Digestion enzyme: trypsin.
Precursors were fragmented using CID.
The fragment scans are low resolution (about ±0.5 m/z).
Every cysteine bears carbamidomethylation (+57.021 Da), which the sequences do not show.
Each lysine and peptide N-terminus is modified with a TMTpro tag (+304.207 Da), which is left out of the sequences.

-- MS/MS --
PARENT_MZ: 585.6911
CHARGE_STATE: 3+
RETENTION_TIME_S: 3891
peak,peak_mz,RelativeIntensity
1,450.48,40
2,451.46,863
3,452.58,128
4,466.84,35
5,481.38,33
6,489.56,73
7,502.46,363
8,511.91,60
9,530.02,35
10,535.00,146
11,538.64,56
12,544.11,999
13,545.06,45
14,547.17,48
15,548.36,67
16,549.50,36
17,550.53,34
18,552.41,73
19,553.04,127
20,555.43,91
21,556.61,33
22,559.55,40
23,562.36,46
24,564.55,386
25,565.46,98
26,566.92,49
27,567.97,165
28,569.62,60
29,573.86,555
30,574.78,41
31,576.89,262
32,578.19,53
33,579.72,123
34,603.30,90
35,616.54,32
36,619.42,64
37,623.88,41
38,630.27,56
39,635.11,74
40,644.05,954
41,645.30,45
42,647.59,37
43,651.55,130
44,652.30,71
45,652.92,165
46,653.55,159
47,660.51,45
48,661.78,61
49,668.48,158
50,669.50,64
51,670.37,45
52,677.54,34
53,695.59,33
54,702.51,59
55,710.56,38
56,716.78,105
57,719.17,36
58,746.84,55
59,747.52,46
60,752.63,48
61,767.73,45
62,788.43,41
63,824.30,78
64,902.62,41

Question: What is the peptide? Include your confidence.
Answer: EILQNTTSLK
Match confidence: almost certain, 99%
Could also be: n/a

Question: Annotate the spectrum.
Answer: 451.46 is y1, 452.58 is y1 13C, 502.46 is b6++, 544.11 is b7-H2O++, 553.04 is b7++, 564.55 is y2, 565.46 is y2 13C, 644.05 is b9-H2O++, 651.55 is y3, 660.51 is b3, 752.63 is y4, 902.62 is b5